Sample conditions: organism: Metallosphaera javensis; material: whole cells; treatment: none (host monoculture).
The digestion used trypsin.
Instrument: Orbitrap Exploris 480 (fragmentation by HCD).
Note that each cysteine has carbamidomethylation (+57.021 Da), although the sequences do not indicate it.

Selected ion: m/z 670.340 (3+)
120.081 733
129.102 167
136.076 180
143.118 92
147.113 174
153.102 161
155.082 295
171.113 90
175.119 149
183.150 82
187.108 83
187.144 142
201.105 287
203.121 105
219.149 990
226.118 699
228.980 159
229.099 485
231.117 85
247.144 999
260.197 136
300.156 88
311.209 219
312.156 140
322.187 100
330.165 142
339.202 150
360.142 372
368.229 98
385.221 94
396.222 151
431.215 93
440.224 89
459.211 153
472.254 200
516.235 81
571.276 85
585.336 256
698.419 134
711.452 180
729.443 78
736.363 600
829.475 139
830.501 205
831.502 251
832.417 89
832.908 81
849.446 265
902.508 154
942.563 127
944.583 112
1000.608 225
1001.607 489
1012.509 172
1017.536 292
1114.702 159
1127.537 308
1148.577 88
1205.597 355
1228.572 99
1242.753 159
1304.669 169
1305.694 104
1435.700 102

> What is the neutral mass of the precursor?
The expression (m/z − 1.00728) × 3 evaluates to 2007.998 Da.

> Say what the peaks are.
247.144 = b2; 219.149 = a2; 120.081 = F immonium; 360.142 = internal PMM; 1205.597 = y11; 1017.536 = y9; 585.336 = y5; 472.254 = y4; 147.113 = y1; 1304.669 = y12; 129.102 = y1-H2O; 902.508 = y8; 459.211 = internal VPMM; 698.419 = y6; 1435.700 = y13; 385.221 = y3; 1148.577 = y10

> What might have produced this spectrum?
{"VFVPMMVGMDGFILSHTK": 0.99}

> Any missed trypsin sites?
Count: 0.

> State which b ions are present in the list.
b2.

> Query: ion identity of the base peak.
It is b2 at m/z 247.144: the first 2 residues (VF), charge 1+.

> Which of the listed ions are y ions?
y1, y3, y4, y5, y6, y8, y9, y10, y11, y12 and y13.